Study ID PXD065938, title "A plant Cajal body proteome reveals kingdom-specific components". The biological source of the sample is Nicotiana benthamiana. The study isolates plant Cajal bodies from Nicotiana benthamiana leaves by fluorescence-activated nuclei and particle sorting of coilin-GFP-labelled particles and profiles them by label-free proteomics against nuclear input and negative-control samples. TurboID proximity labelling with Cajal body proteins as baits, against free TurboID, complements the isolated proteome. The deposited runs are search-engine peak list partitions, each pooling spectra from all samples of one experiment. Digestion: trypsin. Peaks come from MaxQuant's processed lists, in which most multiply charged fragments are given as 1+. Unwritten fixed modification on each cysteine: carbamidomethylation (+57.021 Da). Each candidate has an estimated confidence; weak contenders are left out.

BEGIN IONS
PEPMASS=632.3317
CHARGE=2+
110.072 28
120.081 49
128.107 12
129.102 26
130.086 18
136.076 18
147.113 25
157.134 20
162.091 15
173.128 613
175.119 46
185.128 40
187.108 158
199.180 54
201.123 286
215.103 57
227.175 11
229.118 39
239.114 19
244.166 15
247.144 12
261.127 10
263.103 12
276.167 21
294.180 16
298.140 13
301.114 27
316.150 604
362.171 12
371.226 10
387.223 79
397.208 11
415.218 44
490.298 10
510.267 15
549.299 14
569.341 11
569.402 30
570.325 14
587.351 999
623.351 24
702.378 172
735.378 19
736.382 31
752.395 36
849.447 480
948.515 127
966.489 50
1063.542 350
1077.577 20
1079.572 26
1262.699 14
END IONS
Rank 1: SLDVFDPTLTR
Reliability: 99%
Error: -1.4 ppm
Explained intensity: 87%
Annotation: 120.081 is immonium F, 173.128 is a2, 175.119 is y1, 187.108 is internal DV-CO, 201.123 is b2, 215.103 is internal DV, 229.118 is internal LD, 247.144 is internal VF, 263.103 is internal FD, 276.167 is y2, 294.180 is y5²⁺, 298.140 is b3-H2O, 316.150 is b3, 362.171 is internal DVF, 387.223 is a4, 397.208 is b4-H2O, 415.218 is b4, 490.298 is y4, 569.341 is y5-H2O, 570.325 is y5-NH3, 587.351 is y5, 702.378 is y6, 849.447 is y7, 948.515 is y8, 1063.542 is y9